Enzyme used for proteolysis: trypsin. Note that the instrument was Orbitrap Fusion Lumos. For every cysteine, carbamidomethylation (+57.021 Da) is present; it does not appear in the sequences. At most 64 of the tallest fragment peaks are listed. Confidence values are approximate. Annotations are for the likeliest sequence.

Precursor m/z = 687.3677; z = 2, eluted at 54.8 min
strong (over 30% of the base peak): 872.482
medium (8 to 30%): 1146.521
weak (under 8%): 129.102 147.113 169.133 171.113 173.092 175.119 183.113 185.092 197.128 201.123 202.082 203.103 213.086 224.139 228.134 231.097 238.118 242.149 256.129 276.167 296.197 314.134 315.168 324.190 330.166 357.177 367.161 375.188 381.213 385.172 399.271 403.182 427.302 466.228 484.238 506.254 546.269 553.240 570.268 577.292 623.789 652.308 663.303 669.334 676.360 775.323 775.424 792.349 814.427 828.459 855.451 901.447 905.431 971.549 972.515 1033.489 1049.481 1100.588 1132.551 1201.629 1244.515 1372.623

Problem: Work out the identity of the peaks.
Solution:
175.119: y1 +R
276.167: y2 +T
506.254: y4 +TE
577.292: y5 +A
676.360: y6 +V
775.424: y7 +V
872.482: y8 +P
971.549: y9 +V
1100.588: y10 +E
1201.629: y11 +T
173.092: b2 +AT
403.182: b4 +TE
330.166: y6-NH3++
855.451: y8-NH3
256.129: b3-H2O
385.172: b4-H2O
484.238: b5-H2O
375.188: a4
169.133: VP-CO internal
171.113: VA internal
185.092: TT-H2O internal
197.128: VP internal
203.103: TT internal
213.086: TE-H2O internal
231.097: TE internal
296.197: VPV internal

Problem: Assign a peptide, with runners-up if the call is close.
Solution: ATTEVPVVATETR
Conf.: 99%

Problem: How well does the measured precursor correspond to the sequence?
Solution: From the calculated m/z, 687.3672, an error of +0.8 ppm follows.